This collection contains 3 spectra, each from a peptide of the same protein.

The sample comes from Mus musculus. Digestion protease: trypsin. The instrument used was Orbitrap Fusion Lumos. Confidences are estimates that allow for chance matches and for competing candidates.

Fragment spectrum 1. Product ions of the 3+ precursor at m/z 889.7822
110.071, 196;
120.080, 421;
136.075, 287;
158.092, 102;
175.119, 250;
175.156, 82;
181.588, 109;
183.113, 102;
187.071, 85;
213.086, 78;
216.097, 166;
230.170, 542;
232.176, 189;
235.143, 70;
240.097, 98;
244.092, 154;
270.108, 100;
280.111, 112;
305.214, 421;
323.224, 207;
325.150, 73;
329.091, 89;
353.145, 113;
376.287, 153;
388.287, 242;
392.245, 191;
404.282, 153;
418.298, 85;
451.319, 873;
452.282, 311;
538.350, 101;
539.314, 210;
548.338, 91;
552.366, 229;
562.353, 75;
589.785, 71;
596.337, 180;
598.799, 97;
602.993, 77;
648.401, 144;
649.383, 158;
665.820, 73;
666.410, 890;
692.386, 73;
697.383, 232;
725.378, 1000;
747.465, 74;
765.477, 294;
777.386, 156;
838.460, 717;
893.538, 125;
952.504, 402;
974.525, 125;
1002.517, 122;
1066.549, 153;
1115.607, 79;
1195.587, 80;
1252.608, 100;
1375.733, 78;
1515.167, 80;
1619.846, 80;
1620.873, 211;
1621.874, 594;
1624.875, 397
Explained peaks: 725.378 [b4]; 666.410 [y3]; 451.319 [y1]; 838.460 [b5]; 305.214 [tag ion]; 120.080 [immonium F]; 952.504 [b6]; 452.282 [b1]; 765.477 [y4]; 697.383 [a4]; 552.366 [y2]; 539.314 [b2]; 596.337 [b3]; 216.097 [internal-SQ]; 649.383 [y3-NH3]; 244.092 [internal-NE]; 1066.549 [b7]; 648.401 [y3-H2O]; 893.538 [y5]; 1252.608 [b9]; 187.071 [internal-GE]; 1195.587 [b8]; 747.465 [y4-H2O]
Best hit: (+304.21)-FSGELNNEGC(+57.02)FSQQVNTK(+304.21) 99%

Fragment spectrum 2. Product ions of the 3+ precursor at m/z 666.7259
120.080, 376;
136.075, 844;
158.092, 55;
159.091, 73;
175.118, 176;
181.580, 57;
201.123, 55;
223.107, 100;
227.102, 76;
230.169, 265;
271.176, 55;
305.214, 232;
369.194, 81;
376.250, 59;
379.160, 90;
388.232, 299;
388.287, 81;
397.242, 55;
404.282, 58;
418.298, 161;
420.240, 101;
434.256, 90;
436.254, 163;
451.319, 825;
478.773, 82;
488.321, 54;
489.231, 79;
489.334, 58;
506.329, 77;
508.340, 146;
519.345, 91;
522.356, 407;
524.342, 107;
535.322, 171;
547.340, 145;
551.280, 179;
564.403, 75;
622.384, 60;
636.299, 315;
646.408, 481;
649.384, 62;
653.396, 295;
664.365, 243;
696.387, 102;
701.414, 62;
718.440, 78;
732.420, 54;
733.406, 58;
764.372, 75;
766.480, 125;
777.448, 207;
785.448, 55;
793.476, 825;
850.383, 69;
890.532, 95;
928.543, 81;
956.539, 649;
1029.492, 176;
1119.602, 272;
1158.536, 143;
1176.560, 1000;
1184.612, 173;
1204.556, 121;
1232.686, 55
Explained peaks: 136.075 [immonium Y]; 451.319 [y1]; 793.476 [b4]; 956.539 [b5]; 646.408 [b3]; 522.356 [y2]; 120.080 [immonium F]; 653.396 [y3]; 1119.602 [b6]; 305.214 [tag ion]; 547.340 [b2]; 766.480 [y4]; 519.345 [a2]; 434.256 [b1]; 928.543 [a5]; 1232.686 [b7]
Best hit: (+304.21)-ELVFYYLIMAK(+304.21) 99%

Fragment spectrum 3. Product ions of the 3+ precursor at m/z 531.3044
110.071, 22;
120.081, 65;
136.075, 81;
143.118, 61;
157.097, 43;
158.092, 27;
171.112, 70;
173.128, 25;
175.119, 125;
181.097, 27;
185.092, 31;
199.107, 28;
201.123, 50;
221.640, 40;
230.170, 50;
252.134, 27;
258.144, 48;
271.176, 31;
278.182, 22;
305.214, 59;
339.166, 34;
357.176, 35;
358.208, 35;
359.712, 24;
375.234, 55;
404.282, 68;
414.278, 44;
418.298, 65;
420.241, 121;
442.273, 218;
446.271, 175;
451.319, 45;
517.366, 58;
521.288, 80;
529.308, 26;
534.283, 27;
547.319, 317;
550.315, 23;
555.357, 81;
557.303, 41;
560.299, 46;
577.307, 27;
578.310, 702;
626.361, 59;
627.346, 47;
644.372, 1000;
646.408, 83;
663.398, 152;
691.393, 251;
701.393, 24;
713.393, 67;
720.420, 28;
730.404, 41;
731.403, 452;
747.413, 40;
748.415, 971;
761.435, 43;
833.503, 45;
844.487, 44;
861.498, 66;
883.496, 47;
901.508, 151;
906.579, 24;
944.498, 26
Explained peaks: 644.372 [y6]; 748.415 [b5]; 578.310 [b3]; 731.403 [y7]; 547.319 [y5]; 691.393 [b4]; 446.271 [y4]; 663.398 [a4]; 901.508 [y9]; 175.119 [y1]; 420.241 [b1]; 521.288 [b2]; 171.112 [internal-GL]; 713.393 [y7-H2O]; 861.498 [b6]; 143.118 [internal-GL-CO]; 305.214 [tag ion]; 626.361 [y6-H2O]; 375.234 [y3]; 201.123 [internal-LS]; 258.144 [internal-GLS]; 883.496 [y9-H2O]; 627.346 [y6-NH3]; 560.299 [b3-H2O]; 833.503 [a6]; 844.487 [y8]; 157.097 [internal-SP-CO]; 730.404 [b5-H2O]; 358.208 [y3-NH3]; 357.176 [internal-SPTA]; 271.176 [y2-NH3]; 185.092 [internal-SP]; 720.420 [a5]; 199.107 [internal-PT]; 158.092 [y1-NH3]; 181.097 [internal-PT-H2O]; 529.308 [y5-H2O]; 173.128 [internal-LS-CO]; 550.315 [a3]
Best hit: (+304.21)-DTGLGLSPTASLR 99%

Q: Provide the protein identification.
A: Alpha-2-macroglobulin (A2M, Q7SIH1, Bos taurus).